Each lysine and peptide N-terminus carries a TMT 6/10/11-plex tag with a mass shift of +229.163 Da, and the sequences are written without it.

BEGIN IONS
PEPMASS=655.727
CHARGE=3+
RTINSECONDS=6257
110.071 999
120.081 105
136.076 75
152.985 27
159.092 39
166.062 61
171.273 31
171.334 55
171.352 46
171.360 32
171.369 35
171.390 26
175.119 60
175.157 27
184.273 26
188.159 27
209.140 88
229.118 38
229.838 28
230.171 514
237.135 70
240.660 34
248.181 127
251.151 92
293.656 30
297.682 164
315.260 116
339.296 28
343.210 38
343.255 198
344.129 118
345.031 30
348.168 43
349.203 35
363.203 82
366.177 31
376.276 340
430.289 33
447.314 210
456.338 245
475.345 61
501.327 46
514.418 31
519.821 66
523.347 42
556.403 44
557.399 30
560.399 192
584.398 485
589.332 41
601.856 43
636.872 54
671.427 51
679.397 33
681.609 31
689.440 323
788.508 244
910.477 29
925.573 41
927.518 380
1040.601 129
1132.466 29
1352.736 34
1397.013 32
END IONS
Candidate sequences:
1. ILQPMDIHVELAK, 0.99
PTMs: only the fixed ones
Elemental formula: C84[13C]8H155N19[15N]2O23S
Share of listed intensity explained: 73%
Bond coverage: 10 of 12
From protein: Intermembrane lipid transfer protein VPS13C (VPS13C, Q709C8)
Species: Homo sapiens
Neutral mass: 1964.159 Da
Termini: one end was not made by the enzyme
Order not shown by the fragments: P4-D6
Identified fragments:
- 376.276: y1
- 447.314: y2
- 560.399: y3
- 689.440: y4
- 788.508: y5
- 925.573: y6
- 343.255: b1
- 456.338: b2
- 584.398: b3
- 927.518: b6
- 1040.601: b7
- 589.332: b8++
- 430.289: y2-NH3
- 671.427: y4-H2O
- 315.260: a1
- 556.403: a3
- 209.140: HV-CO internal
- 229.118: DI internal
- 237.135: HV internal
- 251.151: IH internal
- 344.129: PMD internal
- 366.177: DIH internal
- 110.071: imm H
- 230.171: intact tag

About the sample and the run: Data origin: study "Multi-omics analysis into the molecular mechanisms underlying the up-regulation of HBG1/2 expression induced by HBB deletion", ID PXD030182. Sample from Homo sapiens. Sample details: strain: HUDEP2; material: cells; mixed conditions: wild type and HBB knockout. The protease here was trypsin. MS instrument: LTQ Orbitrap | fragmentation: HCD.